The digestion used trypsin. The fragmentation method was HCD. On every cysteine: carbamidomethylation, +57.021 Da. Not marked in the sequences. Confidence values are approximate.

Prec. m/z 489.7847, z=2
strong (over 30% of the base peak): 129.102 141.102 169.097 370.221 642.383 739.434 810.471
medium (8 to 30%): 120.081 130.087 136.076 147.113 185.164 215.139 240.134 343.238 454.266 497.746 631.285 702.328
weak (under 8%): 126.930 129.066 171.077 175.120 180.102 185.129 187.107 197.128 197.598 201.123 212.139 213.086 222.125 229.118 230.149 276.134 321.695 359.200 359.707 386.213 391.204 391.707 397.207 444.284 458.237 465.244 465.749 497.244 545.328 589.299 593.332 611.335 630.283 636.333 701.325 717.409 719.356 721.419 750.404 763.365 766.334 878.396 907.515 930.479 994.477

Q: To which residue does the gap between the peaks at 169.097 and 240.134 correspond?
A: The two peaks differ by 71.037; this matches alanine (A), residue mass 71.037.

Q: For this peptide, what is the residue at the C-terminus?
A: Lysine [K].

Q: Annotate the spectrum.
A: {"147.113": "y1", "444.284": "y4", "545.328": "y5", "642.383": "y6", "321.695": "y6++", "739.434": "y7", "370.221": "y7++", "810.471": "y8", "907.515": "y9", "454.266": "y9++", "169.097": "b2", "240.134": "b3", "636.333": "b7", "129.102": "y1-H2O", "130.087": "y1-NH3", "721.419": "y7-H2O", "222.125": "b3-H2O", "141.102": "a2", "212.139": "a3", "197.128": "PV internal", "397.207": "PPTT internal", "593.332": "PPTTPV internal"}

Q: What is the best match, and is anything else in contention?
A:
  APAPPTTPVK (0.99)

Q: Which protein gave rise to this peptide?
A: Hemicentin-2 (Hmcn2, A0A2B4REK5), residues 1360 to 1369.

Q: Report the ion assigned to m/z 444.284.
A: m/z 444.284 corresponds to y4, i.e. the last 4 residues (TPVK), charge 1+.